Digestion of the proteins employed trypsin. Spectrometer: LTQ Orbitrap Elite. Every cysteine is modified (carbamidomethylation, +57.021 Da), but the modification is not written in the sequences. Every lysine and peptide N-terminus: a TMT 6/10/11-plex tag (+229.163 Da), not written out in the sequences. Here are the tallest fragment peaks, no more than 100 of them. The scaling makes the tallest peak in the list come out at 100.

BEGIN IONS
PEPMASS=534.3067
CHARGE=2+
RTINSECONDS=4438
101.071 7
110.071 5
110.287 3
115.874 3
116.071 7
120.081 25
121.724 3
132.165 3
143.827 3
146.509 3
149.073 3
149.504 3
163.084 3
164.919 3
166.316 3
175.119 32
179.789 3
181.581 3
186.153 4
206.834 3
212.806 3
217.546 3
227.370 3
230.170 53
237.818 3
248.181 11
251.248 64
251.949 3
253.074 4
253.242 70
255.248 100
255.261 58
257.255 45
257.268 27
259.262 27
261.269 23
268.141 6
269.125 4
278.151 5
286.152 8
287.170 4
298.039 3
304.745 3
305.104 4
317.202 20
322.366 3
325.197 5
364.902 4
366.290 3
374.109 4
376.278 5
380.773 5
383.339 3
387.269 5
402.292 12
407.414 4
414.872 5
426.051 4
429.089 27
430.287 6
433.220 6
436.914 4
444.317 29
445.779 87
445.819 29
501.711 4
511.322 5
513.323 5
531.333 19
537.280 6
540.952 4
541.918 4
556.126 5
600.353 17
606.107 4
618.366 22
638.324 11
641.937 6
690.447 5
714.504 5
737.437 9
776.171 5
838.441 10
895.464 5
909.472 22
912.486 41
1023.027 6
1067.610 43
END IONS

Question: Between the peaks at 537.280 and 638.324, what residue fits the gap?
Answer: The difference is 101.044, which corresponds to threonine (T), residue mass 101.048.

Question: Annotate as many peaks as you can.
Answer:
175.119: y(1) +R
537.280: y(4) +SFQ
638.324: y(5) +T
317.202: b(1) +S
430.287: b(2) +I
531.333: b(3) +T
618.366: b(4) +S
286.152: y(2)-NH3
433.220: y(3)-NH3
513.323: b(3)-H2O
600.353: b(4)-H2O
402.292: a(2)
1067.610: precursor
101.071: imm. Q
120.081: imm. F
230.170: whole tag

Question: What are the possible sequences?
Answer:
* SITSFQR (confidence 90%)